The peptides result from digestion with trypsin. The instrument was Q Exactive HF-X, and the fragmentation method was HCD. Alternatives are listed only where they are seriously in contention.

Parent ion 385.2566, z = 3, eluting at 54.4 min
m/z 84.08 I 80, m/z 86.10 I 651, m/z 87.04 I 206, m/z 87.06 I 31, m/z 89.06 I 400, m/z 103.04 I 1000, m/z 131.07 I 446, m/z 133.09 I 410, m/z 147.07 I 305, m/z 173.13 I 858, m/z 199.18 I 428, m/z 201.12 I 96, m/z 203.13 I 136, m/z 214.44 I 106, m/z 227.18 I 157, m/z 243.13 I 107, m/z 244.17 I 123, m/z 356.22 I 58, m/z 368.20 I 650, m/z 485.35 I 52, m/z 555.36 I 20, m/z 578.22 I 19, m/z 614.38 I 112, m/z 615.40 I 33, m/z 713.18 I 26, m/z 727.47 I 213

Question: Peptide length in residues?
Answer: Peptide length = 10 residues.

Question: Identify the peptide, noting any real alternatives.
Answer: SILIIEIKPK (99%)

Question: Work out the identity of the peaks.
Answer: 84.08 immonium K-NH3; 86.10 immonium L/I; 173.13 a2; 201.12 b2; 244.17 y2; 356.22 internal IIE; 485.35 y4; 614.38 y5; 727.47 y6